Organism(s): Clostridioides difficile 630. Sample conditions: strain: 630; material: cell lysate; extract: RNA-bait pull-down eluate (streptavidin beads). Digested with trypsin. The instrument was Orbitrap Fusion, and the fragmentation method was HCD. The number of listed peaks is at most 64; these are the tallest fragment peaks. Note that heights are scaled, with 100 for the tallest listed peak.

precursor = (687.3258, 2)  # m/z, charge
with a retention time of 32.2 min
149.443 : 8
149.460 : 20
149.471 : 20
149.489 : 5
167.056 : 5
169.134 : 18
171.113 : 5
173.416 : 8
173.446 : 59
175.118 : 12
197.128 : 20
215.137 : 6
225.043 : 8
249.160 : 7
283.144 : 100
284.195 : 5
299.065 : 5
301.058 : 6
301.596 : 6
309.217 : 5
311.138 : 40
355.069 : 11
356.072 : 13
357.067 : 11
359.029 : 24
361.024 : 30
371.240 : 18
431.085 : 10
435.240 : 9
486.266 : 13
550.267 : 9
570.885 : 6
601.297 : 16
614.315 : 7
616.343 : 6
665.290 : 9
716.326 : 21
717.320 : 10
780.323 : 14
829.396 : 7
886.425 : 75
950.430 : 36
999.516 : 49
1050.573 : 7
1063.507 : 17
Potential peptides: {"FYIGLDDDLM(ox)R": "99%"}
Molecular formula: C61H92N14O20S; Mass error: +2.7 ppm; Explained intensity: 56%; Organism: Clostridioides difficile
Ion assignments: 175.12 [y1]; 283.14 [a2]; 284.20 [IGL internal]; 311.14 [b2]; 371.24 [y3-CH4SO]; 435.24 [y3]; 486.27 [y4-CH4SO]; 550.27 [y4]; 601.30 [y5-CH4SO]; 665.29 [y5]; 716.33 [y6-CH4SO]; 780.32 [y6]; 886.43 [y8-CH4SO]; 950.43 [y8]; 999.52 [y9-CH4SO]; 1063.51 [y9]